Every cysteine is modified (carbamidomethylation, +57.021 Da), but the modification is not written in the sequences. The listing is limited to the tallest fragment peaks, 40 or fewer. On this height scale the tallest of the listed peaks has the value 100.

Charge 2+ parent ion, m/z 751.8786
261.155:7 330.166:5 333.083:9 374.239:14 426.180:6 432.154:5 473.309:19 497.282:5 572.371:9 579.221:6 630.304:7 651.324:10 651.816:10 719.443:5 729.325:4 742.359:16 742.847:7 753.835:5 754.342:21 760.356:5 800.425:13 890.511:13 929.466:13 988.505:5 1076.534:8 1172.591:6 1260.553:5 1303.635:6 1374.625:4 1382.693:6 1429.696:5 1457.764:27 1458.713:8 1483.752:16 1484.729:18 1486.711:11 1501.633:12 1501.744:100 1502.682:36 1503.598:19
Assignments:
261.155 → y2+
330.166 → b3+
374.239 → y3+
473.309 → y4+
572.371 → y5+
651.816 → y12++
719.443 → y6+
890.511 → y8+
988.505 → y9-NH3+
Assignment: TVEN[Ammonia-loss]ADGNFVVLNK
Confidence: 55%
Not ruled out: TVENADGN[Ammonia-loss]FVVLNK, 5%; another sequence or form, 40%
The fragments leave the site open.

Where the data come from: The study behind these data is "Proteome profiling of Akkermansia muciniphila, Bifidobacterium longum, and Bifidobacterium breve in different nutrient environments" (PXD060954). Organism of origin: Akkermansia muciniphila ATCC BAA-835. Recorded for this sample: strain: ATCC BAA-835; treatment: monoculture; medium: BHI base medium; material: cell pellet; time: 24 h. Proteolytic enzyme: trypsin. Instrument = timsTOF Pro.